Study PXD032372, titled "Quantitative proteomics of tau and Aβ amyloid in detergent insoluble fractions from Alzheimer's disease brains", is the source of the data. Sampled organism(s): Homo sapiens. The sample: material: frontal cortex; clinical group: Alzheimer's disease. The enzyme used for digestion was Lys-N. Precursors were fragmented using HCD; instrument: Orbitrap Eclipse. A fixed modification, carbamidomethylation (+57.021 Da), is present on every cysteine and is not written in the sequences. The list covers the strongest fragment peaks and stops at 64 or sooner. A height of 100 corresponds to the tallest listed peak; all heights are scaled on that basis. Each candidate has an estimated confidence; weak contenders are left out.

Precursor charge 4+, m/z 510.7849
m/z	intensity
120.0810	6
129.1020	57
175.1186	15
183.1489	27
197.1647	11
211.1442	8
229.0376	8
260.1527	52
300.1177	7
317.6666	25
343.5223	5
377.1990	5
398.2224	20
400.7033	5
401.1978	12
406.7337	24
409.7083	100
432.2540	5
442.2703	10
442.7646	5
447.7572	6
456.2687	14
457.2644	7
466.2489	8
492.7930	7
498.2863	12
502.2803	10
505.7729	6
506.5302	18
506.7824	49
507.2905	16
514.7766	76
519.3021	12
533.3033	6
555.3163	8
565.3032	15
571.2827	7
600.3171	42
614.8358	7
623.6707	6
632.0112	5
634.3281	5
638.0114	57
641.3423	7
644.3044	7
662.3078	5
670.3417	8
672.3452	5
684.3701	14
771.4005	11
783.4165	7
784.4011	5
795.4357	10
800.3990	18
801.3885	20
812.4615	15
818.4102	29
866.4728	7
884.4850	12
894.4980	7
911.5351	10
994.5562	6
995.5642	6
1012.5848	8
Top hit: KIGRIEDVTPIPSDSTRR
Probability correct: 0.99
Alternative assignments: none in contention
Calculated monoisotopic mass: 2039.1124 Da
Error: -0.9 ppm
Share of listed intensity explained: 70%
Bonds covered: 11 of 17
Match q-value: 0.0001
Source protein: Small ribosomal subunit protein uS11 (RPS14, P62263)
Position in protein: 125-142
Protein's organism: Homo sapiens
Observed mass: 2039.110 Da
Order not fixed by the main ion series: G3-E6, P12-S13, S15-R17
Peaks accounted for:
120.0810	6	n/a
129.1020	57	n/a
175.1186	15	y1
183.1489	27	PI-CO internal
197.1647	11	n/a
211.1442	8	PI internal
229.0376	8	n/a
260.1527	52	y4++
300.1177	7	PSD internal
317.6666	25	y5++
343.5223	5	y9+++
377.1990	5	y10+++
398.2224	20	b7-NH3++
400.7033	5	y7-H2O++
401.1978	12	y7-NH3++
406.7337	24	b7++
409.7083	100	y7++
432.2540	5	n/a
442.2703	10	n/a
442.7646	5	n/a
447.7572	6	b8-NH3++
456.2687	14	b8++
457.2644	7	n/a
466.2489	8	y8++
492.7930	7	n/a
498.2863	12	n/a
502.2803	10	n/a
505.7729	6	y9-H2O++
506.5302	18	precursor-NH3++++
506.7824	49	n/a
507.2905	16	n/a
514.7766	76	y9++
519.3021	12	y4
533.3033	6	n/a
555.3163	8	b10++
565.3032	15	y10++
571.2827	7	n/a
600.3171	42	y16+++
614.8358	7	y11++
623.6707	6	n/a
632.0112	5	n/a
634.3281	5	y5
638.0114	57	y17+++
641.3423	7	n/a
644.3044	7	n/a
662.3078	5	n/a
670.3417	8	n/a
672.3452	5	y12++
684.3701	14	n/a
771.4005	11	n/a
783.4165	7	n/a
784.4011	5	y14-H2O++
795.4357	10	b7-NH3
800.3990	18	y7-H2O
801.3885	20	y7-NH3
812.4615	15	b7
818.4102	29	y7
866.4728	7	n/a
884.4850	12	n/a
894.4980	7	b8-NH3
911.5351	10	b8
994.5562	6	b9-H2O
995.5642	6	b9-H2O isotope
1012.5848	8	b9